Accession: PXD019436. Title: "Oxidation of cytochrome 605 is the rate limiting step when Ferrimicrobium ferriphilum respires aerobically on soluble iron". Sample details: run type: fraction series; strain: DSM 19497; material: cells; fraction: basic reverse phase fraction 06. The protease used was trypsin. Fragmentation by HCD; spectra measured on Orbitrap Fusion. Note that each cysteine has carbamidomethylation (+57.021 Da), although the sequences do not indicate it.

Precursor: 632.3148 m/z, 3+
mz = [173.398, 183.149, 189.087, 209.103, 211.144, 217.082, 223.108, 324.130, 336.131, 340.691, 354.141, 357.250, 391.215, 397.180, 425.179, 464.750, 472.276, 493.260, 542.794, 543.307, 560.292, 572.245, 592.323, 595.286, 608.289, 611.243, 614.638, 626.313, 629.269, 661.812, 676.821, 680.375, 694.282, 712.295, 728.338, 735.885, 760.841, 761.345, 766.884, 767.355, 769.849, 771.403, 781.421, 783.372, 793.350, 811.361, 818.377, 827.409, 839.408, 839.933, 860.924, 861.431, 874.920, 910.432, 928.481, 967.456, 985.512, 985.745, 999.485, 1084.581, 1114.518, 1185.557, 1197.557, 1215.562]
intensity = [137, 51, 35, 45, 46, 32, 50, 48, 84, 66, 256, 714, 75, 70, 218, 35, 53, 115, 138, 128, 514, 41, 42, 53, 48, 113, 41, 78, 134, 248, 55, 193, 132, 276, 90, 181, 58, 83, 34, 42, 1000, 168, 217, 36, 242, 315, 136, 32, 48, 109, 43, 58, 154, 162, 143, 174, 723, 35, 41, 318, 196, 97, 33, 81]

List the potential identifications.
SEHAGETVVGFTHADPIK
Chance of being right: 99%

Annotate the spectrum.
| m/z | ion |
|---|---|
| 183.149 | int(PI-CO) |
| 189.087 | a2 |
| 209.103 | int(HA) |
| 211.144 | int(PI) |
| 217.082 | b2 |
| 324.130 | int(HAD) |
| 336.131 | b3-H2O |
| 340.691 | y6++ |
| 354.141 | b3 |
| 357.250 | y3 |
| 391.215 | y7++ |
| 397.180 | b8-H2O++ |
| 425.179 | b4 |
| 464.750 | y8++ |
| 472.276 | y4 |
| 493.260 | y9++ |
| 542.794 | y10++ |
| 560.292 | y16+++ |
| 592.323 | y11++ |
| 608.289 | b12++ |
| 611.243 | b6 |
| 626.313 | prec-H2O+++ |
| 676.821 | b13++ |
| 680.375 | y6 |
| 694.282 | b7-H2O |
| 712.295 | b7 |
| 735.885 | y14++ |
| 760.841 | b15-H2O++ |
| 761.345 | b15-H2O++ isotope |
| 769.849 | b15++ |
| 771.403 | y15++ |
| 781.421 | y7 |
| 793.350 | b8-H2O |
| 811.361 | b8 |
| 818.377 | b16++ |
| 839.933 | y16++ |
| 874.920 | b17++ |
| 910.432 | b9 |
| 967.456 | b10 |
| 985.512 | y9 |
| 1084.581 | y10 |
| 1114.518 | b11 |
| 1197.557 | b12-H2O |
| 1215.562 | b12 |